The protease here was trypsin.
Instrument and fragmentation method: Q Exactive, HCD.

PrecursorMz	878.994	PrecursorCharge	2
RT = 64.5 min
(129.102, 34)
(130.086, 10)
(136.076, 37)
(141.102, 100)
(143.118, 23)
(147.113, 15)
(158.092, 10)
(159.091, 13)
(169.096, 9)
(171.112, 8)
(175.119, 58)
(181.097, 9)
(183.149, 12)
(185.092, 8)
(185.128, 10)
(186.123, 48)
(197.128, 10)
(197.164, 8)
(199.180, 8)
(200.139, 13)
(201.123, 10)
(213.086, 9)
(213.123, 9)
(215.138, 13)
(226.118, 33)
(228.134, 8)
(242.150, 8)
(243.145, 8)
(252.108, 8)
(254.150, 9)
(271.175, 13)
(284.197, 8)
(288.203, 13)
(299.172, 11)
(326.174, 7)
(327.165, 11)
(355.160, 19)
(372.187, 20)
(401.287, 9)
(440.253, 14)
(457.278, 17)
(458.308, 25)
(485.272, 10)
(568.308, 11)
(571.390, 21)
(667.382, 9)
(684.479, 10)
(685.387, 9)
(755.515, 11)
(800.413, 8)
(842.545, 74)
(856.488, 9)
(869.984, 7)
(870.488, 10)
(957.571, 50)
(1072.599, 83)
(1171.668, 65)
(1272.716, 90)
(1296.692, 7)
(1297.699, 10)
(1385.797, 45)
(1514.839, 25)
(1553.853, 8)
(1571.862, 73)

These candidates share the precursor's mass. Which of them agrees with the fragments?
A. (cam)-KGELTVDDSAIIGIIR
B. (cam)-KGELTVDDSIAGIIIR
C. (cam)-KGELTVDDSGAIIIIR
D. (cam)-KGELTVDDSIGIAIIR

(A)
Matched ions (b and y): 21 for A, 19 for B, 18 for C and 18 for D.

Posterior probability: 0.90
Peak annotations: 1272.716 y(12); 1072.599 y(10); 842.545 y(8); 1571.862 y(15); 1171.668 y(11); 175.119 y(1); 957.571 y(9); 186.123 b(1); 1385.797 y(13); 226.118 b(2)-NH3; 458.308 y(4); 1514.839 y(14); 143.118 IG-CO internal; 571.390 y(5); 372.187 b(3); 355.160 b(3)-NH3; 457.278 a(4); 271.175 y(2)-NH3; 288.203 y(2); 215.138 LT internal; 755.515 y(7); 568.308 b(5)-H2O; 201.123 TV internal; 870.488 prec-NH3^2; 185.128 AI internal; 197.128 LT-H2O internal; 158.092 y(1)-NH3; 485.272 b(4); 684.479 y(6); 401.287 y(3); 685.387 b(6); 667.382 b(6)-H2O; 800.413 b(7); 243.145 b(2); 1553.853 y(15)-H2O; 171.112 IG internal; 284.197 IIG internal; 869.984 prec-H2O^2